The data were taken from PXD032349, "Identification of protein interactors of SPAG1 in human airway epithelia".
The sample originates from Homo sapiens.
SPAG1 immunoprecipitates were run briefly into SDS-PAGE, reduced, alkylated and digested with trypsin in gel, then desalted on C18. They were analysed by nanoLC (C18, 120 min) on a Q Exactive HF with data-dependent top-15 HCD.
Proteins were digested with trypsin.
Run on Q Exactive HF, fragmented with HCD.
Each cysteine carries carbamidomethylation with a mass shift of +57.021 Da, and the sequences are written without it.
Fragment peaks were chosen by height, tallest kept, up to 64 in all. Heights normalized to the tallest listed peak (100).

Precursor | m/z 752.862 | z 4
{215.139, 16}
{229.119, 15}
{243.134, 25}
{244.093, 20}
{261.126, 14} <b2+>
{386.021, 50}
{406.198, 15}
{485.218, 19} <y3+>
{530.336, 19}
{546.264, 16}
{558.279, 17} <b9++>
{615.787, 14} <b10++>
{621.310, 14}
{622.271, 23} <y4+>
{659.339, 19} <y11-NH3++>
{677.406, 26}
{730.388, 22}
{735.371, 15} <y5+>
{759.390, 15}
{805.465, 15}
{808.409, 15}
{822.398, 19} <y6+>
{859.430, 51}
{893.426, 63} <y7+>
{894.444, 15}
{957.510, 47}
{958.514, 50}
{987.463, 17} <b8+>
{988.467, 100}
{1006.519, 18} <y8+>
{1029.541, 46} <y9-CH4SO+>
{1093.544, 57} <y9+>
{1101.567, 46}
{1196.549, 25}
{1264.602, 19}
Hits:
* LM[+15.9949]SFHQNLQDVTEDQLSLASIHYM[+15.9949]R 0.90
Chemical formula: C129H202N36O43S2; Matched intensity: 35%; Backbone bonds with an ion: 11 of 24; Protein match: Intraflagellar transport protein 56 (IFT56, A0AVF1); Protein's organism: Homo sapiens; Measured neutral mass: 3007.419 Da; Residues whose order the peaks leave open: L1-M2, S3-L8, V11-L16, Y23-R25